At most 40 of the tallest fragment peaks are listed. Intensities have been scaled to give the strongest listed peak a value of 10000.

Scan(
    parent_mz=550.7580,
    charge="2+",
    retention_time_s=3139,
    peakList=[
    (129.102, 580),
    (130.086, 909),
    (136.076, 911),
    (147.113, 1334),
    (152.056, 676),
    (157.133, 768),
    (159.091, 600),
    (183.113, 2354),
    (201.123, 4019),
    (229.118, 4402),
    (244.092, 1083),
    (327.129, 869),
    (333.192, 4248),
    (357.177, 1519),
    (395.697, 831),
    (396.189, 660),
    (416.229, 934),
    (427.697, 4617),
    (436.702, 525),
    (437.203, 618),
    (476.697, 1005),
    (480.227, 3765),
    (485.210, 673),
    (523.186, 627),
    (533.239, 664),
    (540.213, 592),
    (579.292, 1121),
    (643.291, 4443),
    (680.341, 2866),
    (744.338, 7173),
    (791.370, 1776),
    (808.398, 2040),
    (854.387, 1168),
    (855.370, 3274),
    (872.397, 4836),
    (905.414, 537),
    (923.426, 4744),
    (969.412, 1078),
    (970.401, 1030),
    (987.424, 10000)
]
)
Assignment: IDQTYM[Oxidation]WK
Match probability: 99%
PTMs: oxidation on M6; Molecular formula: C50H73N11O15S; Calculated monoisotopic mass: 1099.5008 Da; Mass error: +0.6 ppm; Matched intensity: 87%; Bonds covered: 7 of 7
Explained peaks: {"987.424": "y7", "744.338": "y5", "872.397": "y6", "923.426": "y7-CH4SO", "427.697": "y6-H2O++", "643.291": "y4", "229.118": "b2", "333.192": "y2", "201.123": "a2", "480.227": "y3", "855.370": "y6-NH3", "680.341": "y5-CH4SO", "808.398": "y6-CH4SO", "357.177": "b3", "147.113": "y1", "854.387": "y6-H2O", "579.292": "y4-CH4SO", "244.092": "int(DQ)", "969.412": "y7-H2O", "970.401": "y7-NH3", "416.229": "y3-CH4SO", "136.076": "immonium Y", "130.086": "y1-NH3", "485.210": "y7-H2O++", "159.091": "immonium W", "540.213": "int(QTYM[Oxidation])", "129.102": "y1-H2O", "436.702": "y6++"}

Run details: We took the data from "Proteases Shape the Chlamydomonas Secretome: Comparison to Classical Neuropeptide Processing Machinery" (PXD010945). The biological material was derived from Chlamydomonas reinhardtii. Cleavage enzyme: trypsin. For these measurements the instrument was Orbitrap Fusion.